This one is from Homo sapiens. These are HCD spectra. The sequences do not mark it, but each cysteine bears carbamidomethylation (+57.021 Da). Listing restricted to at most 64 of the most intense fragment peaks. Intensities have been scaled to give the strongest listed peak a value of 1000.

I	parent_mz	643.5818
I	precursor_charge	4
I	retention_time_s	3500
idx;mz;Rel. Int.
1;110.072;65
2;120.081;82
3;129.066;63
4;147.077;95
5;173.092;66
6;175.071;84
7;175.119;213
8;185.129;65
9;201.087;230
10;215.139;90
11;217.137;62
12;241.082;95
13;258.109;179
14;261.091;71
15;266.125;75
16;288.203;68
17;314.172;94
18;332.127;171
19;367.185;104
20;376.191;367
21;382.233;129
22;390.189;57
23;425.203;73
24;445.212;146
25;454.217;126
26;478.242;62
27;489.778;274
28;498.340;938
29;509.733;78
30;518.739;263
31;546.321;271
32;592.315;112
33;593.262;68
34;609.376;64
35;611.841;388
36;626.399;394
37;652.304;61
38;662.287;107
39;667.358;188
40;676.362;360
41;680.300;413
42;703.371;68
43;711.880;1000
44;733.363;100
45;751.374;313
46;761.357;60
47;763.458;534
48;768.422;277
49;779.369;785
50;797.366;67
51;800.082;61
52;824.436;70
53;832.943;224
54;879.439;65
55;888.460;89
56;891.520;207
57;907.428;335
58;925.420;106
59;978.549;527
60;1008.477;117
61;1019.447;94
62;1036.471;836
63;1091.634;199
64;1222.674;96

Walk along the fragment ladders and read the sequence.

The precursor m/z of 643.5818 at charge 4+ translates to a neutral mass of 2570.298 Da.

y-ion ladder, read starting at the C-terminus, from H2O plus a proton (19.018):
y1 175.119: +156.101 = R
y2 288.203: +113.084 = L/I
y4 498.340: +210.137 = possibly L/I + P (order not shown)
y5 626.399: +128.059 = Q
y6 763.458: +137.059 = H
y7 891.520: +128.062 = Q
y8 978.549: +87.029 = S
y9 1091.634: +113.085 = L/I
y10 1222.674: +131.040 = M
Final y -> MH+: 1348.63 = a gap, not read here

Stepping through the b ions from the N-terminus, beginning from a proton (1.007):
b2 175.071: +174.064 = a gap consistent with S + S
b4 478.242: +303.171 = possibly F + R (order not shown)
b5 593.262: +115.020 = D
b6 680.300: +87.038 = S
b7 779.369: +99.069 = V
b8 907.428: +128.059 = Q
b9 1036.471: +129.043 = E

From b 1036.471, y 1222.674 and the neutral mass: 313.17 = a gap, not read here

From these steps alone: [174.064 Da][303.171 Da]DSVQE[313.17 Da]MLSQHQ[210.137 Da]LR. Mass does not tell L from I, so L stands for either.

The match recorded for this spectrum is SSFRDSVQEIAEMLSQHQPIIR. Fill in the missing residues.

SS weighs 174.064, for the gap of 174.064.
FR weighs 303.170, for the gap of 303.171.
IAE weighs 313.164, for the gap of 313.17.
PI weighs 210.137, for the gap of 210.137.
Total: 2570.291 Da calculated, 2570.298 Da from the precursor.

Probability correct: 99%
Identified fragments: 711.880 [y12++]; 498.340 [y4]; 1036.471 [b9]; 779.369 [b7]; 763.458 [y6]; 978.549 [y8]; 680.300 [b6]; 626.399 [y5]; 611.841 [y10++]; 676.362 [y11++]; 907.428 [b8]; 751.374 [a7]; 768.422 [y13++]; 489.778 [y8++]; 546.321 [y9++]; 518.739 [b9++]; 201.087 [internal-AE]; 832.943 [y14++]; 175.119 [y1]; 891.520 [y7]; 1091.634 [y9]; 667.358 [y11-H2O++]; 258.109 [internal-QE]; 332.127 [internal-AEM]; 445.212 [b8-H2O++]; 382.233 [y6++]; 454.217 [b8++]; 1008.477 [a9]; 662.287 [b6-H2O]; 1222.674 [y10]; 147.077 [a2]; 314.172 [internal-EIA]; 1019.447 [b9-NH3]; 888.460 [y15-NH3++]; 175.071 [b2]; 120.081 [immonium F]; 509.733 [b9-H2O++]; 266.125 [internal-QH]; 261.091 [internal-EM]; 824.436 [y14-NH3++]; 288.203 [y2]; 703.371 [y12-NH3++]; 593.262 [b5]; 173.092 [internal-AE-CO]; 879.439 [a8]; 185.129 [internal-IA]; 110.072 [immonium H]; 609.376 [y5-NH3]; 478.242 [b4]; 652.304 [a6]; 761.357 [b7-H2O]; 390.189 [b7++]